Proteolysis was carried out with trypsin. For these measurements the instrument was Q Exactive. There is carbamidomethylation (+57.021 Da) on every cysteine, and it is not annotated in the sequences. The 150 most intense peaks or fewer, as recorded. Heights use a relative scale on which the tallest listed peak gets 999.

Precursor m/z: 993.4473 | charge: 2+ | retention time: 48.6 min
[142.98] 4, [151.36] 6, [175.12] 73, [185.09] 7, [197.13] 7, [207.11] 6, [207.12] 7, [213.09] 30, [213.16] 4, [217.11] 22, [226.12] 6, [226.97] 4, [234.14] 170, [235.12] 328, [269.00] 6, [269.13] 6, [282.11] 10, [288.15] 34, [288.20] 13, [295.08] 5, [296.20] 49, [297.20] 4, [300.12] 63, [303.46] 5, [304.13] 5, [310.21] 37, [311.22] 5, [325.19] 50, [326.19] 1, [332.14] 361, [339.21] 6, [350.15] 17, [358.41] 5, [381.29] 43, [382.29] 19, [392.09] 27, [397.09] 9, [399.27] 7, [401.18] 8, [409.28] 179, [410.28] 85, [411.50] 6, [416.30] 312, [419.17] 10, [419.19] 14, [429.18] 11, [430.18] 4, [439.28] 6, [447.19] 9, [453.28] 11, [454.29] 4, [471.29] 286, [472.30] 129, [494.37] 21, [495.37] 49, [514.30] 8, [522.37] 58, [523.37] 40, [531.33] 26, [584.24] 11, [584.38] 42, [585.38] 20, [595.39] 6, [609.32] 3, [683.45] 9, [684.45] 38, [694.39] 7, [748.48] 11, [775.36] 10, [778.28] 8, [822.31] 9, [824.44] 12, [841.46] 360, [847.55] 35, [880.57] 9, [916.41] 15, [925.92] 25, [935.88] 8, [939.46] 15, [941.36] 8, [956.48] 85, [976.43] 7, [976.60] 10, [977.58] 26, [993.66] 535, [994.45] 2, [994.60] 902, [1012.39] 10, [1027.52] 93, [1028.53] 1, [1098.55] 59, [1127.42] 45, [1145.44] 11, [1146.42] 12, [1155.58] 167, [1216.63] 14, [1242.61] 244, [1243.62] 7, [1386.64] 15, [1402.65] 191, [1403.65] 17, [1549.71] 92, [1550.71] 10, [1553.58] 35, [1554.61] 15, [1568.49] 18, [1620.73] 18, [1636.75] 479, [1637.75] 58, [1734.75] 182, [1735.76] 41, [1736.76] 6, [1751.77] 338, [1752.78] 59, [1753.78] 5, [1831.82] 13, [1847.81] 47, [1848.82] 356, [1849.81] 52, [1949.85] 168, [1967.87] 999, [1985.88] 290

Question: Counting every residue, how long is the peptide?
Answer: 17 amino acid residues.

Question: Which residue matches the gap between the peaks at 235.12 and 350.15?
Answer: The peaks are 115.03 apart, matching aspartate (D) with residue mass 115.03.

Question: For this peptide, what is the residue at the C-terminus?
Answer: R = arginine.

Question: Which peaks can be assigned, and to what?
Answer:
y1+: 175.12
y2+: 288.20
y3+: 416.30
y4+: 531.33
y5+: 694.39
y6+: 841.46
y7+: 956.48
y8+: 1027.52
y9+: 1098.55
y10+: 1155.58
y11+: 1242.61
y12+: 1402.65
y13+: 1549.71
y13++: 775.36
y14+: 1636.75
y15+: 1751.77
y16+: 1848.82
b2+: 235.12
b3+: 350.15
b5+: 584.24
b11+: 1145.44
y3-NH3+: 399.27
y4-NH3+: 514.30
y6-NH3+: 824.44
y7-NH3+: 939.46
y15-NH3+: 1734.75
y16-NH3++: 916.41
b2-H2O+: 217.11
b3-H2O+: 332.14
b4-H2O+: 419.17
b9-H2O+: 941.36
b10-H2O+: 1012.39
b11-H2O+: 1127.42
a2+: 207.12
prec+: 1985.88
internal PD-CO: 185.09
internal PD: 213.09
internal PDS-H2O: 282.11
internal PDS: 300.12
internal PDSF: 447.19
y8+ M+1: 1028.53
y11+ M+1: 1243.62
y12+ M+1: 1403.65
y13+ M+1: 1550.71
y14+ M+1: 1637.75
y15-NH3+ M+1: 1735.76
y15-NH3+ M+2: 1736.76
y15+ M+1: 1752.78
y15+ M+2: 1753.78
y16+ M+1: 1849.81

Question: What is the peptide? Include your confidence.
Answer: HPDSFCSGAADFYDKLR
Assignment confidence: very strong

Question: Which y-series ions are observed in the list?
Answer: y1, y2, y3, y4, y5, y6, y7, y8, y9, y10, y11, y12, y13, y14, y15 and y16.

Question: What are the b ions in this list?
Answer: b2, b3, b5 and b11.

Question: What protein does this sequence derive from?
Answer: Flavodoxin (FUT82_06030, A0A0B7GVF8, Treponema phagedenis), residues 91 to 107 (not unique: other genes encoding it, 1).